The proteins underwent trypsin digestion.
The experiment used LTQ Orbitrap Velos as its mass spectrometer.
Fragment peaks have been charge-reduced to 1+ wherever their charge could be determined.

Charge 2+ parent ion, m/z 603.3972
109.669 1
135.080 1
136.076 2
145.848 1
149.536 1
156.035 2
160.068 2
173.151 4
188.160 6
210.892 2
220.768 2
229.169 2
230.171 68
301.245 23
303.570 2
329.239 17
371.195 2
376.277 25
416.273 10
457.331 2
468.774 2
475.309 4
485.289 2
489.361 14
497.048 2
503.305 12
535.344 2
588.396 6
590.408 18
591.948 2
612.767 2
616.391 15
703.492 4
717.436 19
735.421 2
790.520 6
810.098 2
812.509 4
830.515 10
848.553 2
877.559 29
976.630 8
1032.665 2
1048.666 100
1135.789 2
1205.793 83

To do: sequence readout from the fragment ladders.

Precursor: m/z 603.3972; charge: 2+; neutral mass: 1204.780 Da.

In the y series, reading runs from the C-terminus and begins at water plus a proton (19.018):
y1 376.277: +357.259 = K(+229.16)
y2 489.361: +113.084 = L/I
y3 590.408: +101.047 = T
y4 703.492: +113.084 = L/I
y5 790.520: +87.028 = S
y6 877.559: +87.039 = S
Step from the last y ion to MH+: 328.23 = V with the terminal +229.16

b series, reading in from the N-terminus, initial value a proton (1.007):
b1 329.239: +328.232 = V with the terminal +229.16
b2 416.273: +87.034 = S
b3 503.305: +87.032 = S
b4 616.391: +113.086 = L/I
b5 717.436: +101.045 = T
b6 830.515: +113.079 = L/I
From the last b ion to the whole peptide (MH+ - H2O): 357.26 = K(+229.16)

It matches [TMT6plex]-VSSLTLK[TMT6plex], which is 1204.780 Da by calculation. The ladders do not distinguish L from I.

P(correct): 0.99
Peak identities:
1205.793,p
230.171,whole tag
877.559,y6
376.277,y1
301.245,a1
717.436,b5
590.408,y3
329.239,b1
616.391,b4
489.361,y2
503.305,b3
830.515,b6
416.273,b2
588.396,a4
790.520,y5
703.492,y4
475.309,a3
812.509,b6-H2O
485.289,b3-H2O